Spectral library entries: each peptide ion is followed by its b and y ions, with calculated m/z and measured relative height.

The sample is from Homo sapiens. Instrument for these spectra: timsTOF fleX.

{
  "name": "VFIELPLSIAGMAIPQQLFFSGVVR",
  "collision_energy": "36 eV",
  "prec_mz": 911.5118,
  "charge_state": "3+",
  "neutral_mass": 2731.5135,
  "mz": [811.446, 860.964, 899.524, 924.530, 961.022, 1012.608, 1052.589, 1066.090, 1083.645, 1122.632, 1140.666, 1180.647, 1277.700],
  "rel_int": [227, 217, 217, 227, 433, 516, 485, 1000, 897, 526, 577, 258, 505],
  "ann": ["y7", "y16^2+", "b8", "y8", "y18^2+", "b9", "y9", "y20^2+", "b10", "y21^2+", "b11", "y10", "y11"]
}

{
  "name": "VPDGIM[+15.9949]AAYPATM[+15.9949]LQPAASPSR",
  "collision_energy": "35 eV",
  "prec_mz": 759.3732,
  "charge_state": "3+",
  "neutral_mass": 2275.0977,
  "mz": [813.421, 926.505, 934.434, 1031.487, 1073.541, 1102.524, 1174.589],
  "rel_int": [114, 179, 1000, 382, 252, 634, 374],
  "ann": ["y8", "y9", "b9", "b10", "y10", "b11", "y11"]
}

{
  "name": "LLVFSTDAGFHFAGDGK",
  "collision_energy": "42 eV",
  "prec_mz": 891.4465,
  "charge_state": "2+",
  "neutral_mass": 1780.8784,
  "mz": [847.456, 904.477, 935.437, 1006.474, 1051.546, 1121.501, 1188.605],
  "rel_int": [475, 1000, 983, 237, 813, 695, 407],
  "ann": ["b8", "b9", "y9", "y10", "b10", "y11", "b11"]
}

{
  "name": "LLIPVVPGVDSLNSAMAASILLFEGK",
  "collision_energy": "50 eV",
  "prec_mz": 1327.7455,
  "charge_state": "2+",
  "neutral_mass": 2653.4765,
  "mz": [888.592, 906.529, 1048.604, 1203.735, 1337.713],
  "rel_int": [113, 464, 536, 113, 1000],
  "ann": ["b9", "y8", "y10", "b12", "y13"]
}

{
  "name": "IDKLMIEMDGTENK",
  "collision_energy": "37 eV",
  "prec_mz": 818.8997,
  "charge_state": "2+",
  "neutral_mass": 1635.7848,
  "mz": [843.464, 923.378, 974.505, 1036.462, 1089.532, 1167.502],
  "rel_int": [643, 1000, 543, 500, 628, 743],
  "ann": ["b7", "y8", "b8", "y9", "b9", "y10"]
}

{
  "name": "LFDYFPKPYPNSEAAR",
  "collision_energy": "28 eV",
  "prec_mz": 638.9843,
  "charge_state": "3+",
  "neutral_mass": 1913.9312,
  "mz": [615.317, 770.383, 827.897, 901.431, 907.427, 1004.480],
  "rel_int": [412, 691, 868, 691, 147, 1000],
  "ann": ["y11^2+", "y13^2+", "y14^2+", "y15^2+", "y8", "y9"]
}

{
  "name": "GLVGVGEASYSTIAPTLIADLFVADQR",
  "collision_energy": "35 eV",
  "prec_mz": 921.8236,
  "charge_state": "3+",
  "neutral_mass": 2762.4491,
  "mz": [770.404, 872.486, 963.489, 1034.526, 1121.547, 1169.600, 1305.668],
  "rel_int": [340, 810, 1000, 760, 610, 100, 570],
  "ann": ["b9", "y16^2+", "y8", "y9", "b12", "y22^2+", "b14"]
}

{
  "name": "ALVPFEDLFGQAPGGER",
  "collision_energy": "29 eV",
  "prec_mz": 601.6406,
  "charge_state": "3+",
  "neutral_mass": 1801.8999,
  "mz": [771.374, 885.472, 918.443, 1089.562],
  "rel_int": [1000, 678, 254, 508],
  "ann": ["y8", "b8", "y9", "b10"]
}